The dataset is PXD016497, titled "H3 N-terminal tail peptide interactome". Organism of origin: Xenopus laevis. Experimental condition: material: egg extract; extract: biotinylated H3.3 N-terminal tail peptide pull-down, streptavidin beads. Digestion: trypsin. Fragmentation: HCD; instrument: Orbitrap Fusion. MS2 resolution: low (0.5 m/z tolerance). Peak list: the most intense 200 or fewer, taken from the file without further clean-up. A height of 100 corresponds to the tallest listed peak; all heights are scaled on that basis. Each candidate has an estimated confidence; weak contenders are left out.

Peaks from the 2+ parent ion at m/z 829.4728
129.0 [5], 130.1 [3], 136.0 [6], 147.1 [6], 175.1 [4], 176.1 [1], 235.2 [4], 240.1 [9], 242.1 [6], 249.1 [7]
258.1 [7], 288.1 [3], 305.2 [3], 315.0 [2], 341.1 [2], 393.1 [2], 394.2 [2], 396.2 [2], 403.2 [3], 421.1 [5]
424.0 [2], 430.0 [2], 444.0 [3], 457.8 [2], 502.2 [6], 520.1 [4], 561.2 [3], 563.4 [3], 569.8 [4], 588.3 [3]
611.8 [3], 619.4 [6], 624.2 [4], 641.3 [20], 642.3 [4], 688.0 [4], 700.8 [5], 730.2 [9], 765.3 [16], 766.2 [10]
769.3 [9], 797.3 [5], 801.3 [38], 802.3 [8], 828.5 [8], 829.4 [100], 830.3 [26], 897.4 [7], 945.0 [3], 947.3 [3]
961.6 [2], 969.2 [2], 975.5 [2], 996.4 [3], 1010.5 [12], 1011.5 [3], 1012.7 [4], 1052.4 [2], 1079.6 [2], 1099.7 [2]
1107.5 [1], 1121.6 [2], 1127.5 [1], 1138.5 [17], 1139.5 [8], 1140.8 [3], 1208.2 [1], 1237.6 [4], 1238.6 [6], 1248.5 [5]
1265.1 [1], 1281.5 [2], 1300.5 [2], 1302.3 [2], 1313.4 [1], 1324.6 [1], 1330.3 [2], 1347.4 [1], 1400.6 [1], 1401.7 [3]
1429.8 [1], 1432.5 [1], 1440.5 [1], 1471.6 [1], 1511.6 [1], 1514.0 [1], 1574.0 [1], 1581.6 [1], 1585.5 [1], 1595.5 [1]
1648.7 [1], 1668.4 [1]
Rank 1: ASVYVQLQKPNAAIR
Confidence: 0.99
Modifications: none | Monoisotopic mass: 1656.9311 Da | Error: -0.1 ppm | Intensity explained: 32% | Bonds covered: 10 of 14 | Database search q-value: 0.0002 | Measured neutral mass: 1656.931 Da
What each peak is: imm. Y at 136.0, y1 at 175.1, b3-H2O at 240.1, b3 at 258.1, y2 at 288.1, y3-H2O at 341.1, a4 at 393.1, b4-H2O at 403.2, b4 at 421.1, y4 at 430.0, b5-H2O at 502.2, b5 at 520.1, y10^2+ at 569.8, y11^2+ at 619.4, y6-NH3 at 624.2, y6 at 641.3, y6 isotope at 642.3, y12^2+ at 700.8, y7 at 769.3, y8 at 897.4, y9 at 1010.5, y9 isotope at 1011.5, y10-NH3 at 1121.6, y10 at 1138.5, y10 isotope at 1139.5, y11 at 1237.6, b12-H2O at 1281.5, y12 at 1400.6